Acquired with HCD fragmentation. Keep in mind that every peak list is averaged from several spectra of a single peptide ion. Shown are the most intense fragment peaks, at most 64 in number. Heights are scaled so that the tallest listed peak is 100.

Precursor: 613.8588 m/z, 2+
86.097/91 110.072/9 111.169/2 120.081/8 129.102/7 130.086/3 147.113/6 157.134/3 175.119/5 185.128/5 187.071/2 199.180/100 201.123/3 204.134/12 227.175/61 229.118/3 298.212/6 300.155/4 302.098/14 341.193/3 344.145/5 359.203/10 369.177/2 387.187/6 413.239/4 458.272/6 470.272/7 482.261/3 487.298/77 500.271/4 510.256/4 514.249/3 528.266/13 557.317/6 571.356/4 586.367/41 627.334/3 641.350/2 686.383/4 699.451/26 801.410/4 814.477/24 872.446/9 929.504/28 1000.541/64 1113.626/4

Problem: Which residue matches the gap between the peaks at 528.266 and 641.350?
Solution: Spacing 113.084 -> leucine or isoleucine (L/I), residue mass 113.084.

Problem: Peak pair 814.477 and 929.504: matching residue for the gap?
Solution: The gap is 115.027, which matches aspartate (D), residue mass 115.027.

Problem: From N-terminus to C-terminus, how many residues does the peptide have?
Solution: A total of 11 residues.

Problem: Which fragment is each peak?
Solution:
mz,ion
86.10,immonium L/I
129.10,y1-H2O
130.09,y1-NH3
147.11,y1
157.13,int. LA-CO
185.13,int. LA
187.07,int. AD
199.18,a2
201.12,int. DI-CO
227.18,b2
229.12,int. DI
298.21,b3
300.16,int. LAD
302.10,int. ADD
341.19,int. PSR
344.15,int. DDI
413.24,b4
470.27,y4-NH3
487.30,y4
500.27,a5
510.26,b5-H2O
528.27,b5
557.32,y10^2
586.37,y5
641.35,b6
699.45,y6
814.48,y7
929.50,y8
1000.54,y9
1113.63,y10

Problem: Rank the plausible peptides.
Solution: LLADDIVPSRK
Probability correct: 99%
Next best: none in contention

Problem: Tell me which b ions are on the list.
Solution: b2, b3, b4, b5 and b6.

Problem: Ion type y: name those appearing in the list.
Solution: y1, y4, y5, y6, y7, y8, y9 and y10.

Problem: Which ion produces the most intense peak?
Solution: The signal at m/z 199.180 is annotated a2: the first 2 residues (LL), charge 1+, minus CO.

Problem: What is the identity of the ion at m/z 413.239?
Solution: Peak at m/z 413.239, assigned b4: the first 4 residues (LLAD), charge 1+.